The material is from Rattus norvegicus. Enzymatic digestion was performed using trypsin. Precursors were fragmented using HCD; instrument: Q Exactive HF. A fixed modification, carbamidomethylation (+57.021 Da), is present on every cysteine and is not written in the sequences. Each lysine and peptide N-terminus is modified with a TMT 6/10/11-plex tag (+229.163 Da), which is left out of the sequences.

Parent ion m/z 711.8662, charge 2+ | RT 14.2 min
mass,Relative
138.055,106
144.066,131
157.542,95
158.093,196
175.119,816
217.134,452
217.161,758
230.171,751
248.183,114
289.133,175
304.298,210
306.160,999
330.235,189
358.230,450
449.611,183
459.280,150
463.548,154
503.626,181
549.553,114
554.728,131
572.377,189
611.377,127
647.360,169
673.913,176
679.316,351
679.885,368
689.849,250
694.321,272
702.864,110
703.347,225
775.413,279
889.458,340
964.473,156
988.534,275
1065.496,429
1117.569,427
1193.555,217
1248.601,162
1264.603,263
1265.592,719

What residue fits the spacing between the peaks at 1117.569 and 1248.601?
The spacing of 131.032 matches methionine (M), whose residue mass is 131.040.

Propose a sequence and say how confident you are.
1. QTSTQNVEMR (confidence 99%)

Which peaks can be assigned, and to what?
175.12  y1
306.16  y2
1065.50  y9
358.23  b1
459.28  b2
647.36  b4
775.41  b5
889.46  b6
988.53  b7
1117.57  b8
1248.60  b9
158.09  y1-NH3
289.13  y2-NH3
330.24  a1
702.86  p-H2O²⁺
703.35  p-NH3²⁺
230.17  whole tag